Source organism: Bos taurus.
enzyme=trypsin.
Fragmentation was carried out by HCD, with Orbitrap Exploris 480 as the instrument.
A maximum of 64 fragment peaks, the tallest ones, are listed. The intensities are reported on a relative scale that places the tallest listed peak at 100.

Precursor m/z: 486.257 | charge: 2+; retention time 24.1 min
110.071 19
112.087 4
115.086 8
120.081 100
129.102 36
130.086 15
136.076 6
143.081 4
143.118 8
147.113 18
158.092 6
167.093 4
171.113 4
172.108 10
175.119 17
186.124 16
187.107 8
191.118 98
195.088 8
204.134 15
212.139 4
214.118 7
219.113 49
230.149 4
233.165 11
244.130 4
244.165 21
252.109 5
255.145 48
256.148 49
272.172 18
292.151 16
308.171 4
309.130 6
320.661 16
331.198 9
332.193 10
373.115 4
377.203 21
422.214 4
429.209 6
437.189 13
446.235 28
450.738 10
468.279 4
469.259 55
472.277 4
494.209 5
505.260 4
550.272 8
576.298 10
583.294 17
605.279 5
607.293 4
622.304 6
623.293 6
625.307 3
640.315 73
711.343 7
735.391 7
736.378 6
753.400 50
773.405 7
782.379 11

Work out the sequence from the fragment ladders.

Converting the precursor at m/z 486.257 (2+) to neutral mass gives 970.499 Da.

y series, C-terminal end first, starting from the mass of water plus a proton (19.018):
y1 147.113: +128.095 = K
y2 204.134: +57.021 = G
y? 446.235: +242.101 = tentatively N + Q, order unknown
y? 583.294: +137.059 = H
y? 753.400: +170.106 = tentatively A + V, or G + L/I, order unknown
From the end of the y ladder to the whole peptide (MH+): 218.11 = tentatively A + F, order unknown

The b series is read from the N-terminus and starts from a proton (1.007):
b2 219.113: +218.106 = tentatively A + F, order unknown
b3 332.193: +113.080 = L/I
b? 640.315: +308.122 = an open gap

b 332.193 plus y 583.294 differs from the neutral mass plus two protons by 57.03 = G
b 640.315 plus y 446.235 differs from the neutral mass plus two protons by 114.04 = N
b 640.315 plus y 204.134 differs from the neutral mass plus two protons by 128.06 = tentatively Q, or A + G, order unknown

These singly charged ions give only part of the sequence: (218.106 Da)LGHN(128.06 Da)GK. Any L could be I.

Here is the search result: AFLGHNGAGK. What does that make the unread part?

218.106 = AF (calculated 218.106)
128.06 = GA (calculated 128.059)
Peptide mass: 970.498 Da (calculated).

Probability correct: 99%
Peaks accounted for:
110.071 Imm-H
120.081 Imm-F
129.102 y1-18
130.086 y1-17
143.118 int. LG-28
147.113 y1
167.093 int. GH-28
171.113 int. LG
186.124 y2-18
187.107 y2-17
191.118 a2
195.088 int. GH
204.134 y2
219.113 b2
252.109 int. HN
292.151 y6^2
308.171 int. LGH
309.130 int. GHN
320.661 b6^2
332.193 b3
377.203 y8^2
422.214 int. LGHN
429.209 y5-17
446.235 y5
450.738 y9^2
583.294 y6
622.304 b6-18
623.293 b6-17
640.315 b6
736.378 y8-17
753.400 y8